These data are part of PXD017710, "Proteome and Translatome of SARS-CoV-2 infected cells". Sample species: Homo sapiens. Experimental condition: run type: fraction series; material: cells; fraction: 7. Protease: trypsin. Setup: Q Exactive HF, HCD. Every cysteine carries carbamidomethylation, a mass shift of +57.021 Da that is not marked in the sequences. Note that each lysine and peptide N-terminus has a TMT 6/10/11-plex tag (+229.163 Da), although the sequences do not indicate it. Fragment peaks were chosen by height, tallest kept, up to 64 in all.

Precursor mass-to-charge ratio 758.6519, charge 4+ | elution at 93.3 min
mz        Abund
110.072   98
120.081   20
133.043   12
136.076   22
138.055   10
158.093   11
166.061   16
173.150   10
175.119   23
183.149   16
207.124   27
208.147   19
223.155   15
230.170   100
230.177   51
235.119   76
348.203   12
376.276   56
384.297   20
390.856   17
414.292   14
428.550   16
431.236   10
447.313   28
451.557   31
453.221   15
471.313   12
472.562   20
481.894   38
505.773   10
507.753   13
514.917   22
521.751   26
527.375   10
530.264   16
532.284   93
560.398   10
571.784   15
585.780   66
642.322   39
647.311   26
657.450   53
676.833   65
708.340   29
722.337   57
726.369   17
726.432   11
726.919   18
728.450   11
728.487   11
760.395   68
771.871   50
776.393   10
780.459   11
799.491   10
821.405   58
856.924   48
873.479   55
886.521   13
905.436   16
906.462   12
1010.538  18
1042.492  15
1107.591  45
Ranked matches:
1. RTCEEHQLCVVAVLPHILDTGAAGR (99%)
Mods: only the fixed ones
Monoisotopic mass: 3030.5694 Da
Precursor error: +3.0 ppm
Share of listed intensity explained: 64%
Protein: Protein disulfide-isomerase A6 (PDIA6, Q15084)
Precursor neutral mass: 3030.578 Da
Stretches of unproven order: R1-E4, G21-G24
Annotation: 110.072 = imm. H, 133.043 = imm. C(cam), 158.093 = y1-NH3, 175.119 = y1, 207.124 = int(PH-CO), 230.170 = tag ion, 235.119 = int(PH), 348.203 = int(LPH), 390.856 = b7³⁺, 428.550 = b8³⁺, 431.236 = y5, 453.221 = b5²⁺, 481.894 = b9³⁺, 505.773 = y10²⁺, 514.917 = b10³⁺, 521.751 = b6²⁺, 532.284 = y6, 585.780 = b7²⁺, 642.322 = b8²⁺, 647.311 = y7, 722.337 = b9²⁺, 760.395 = y8, 771.871 = b10²⁺, 776.393 = b4, 821.405 = b11²⁺, 856.924 = b12²⁺, 873.479 = y9, 905.436 = b5, 906.462 = b13²⁺, 1010.538 = y10, 1042.492 = b6, 1107.591 = y11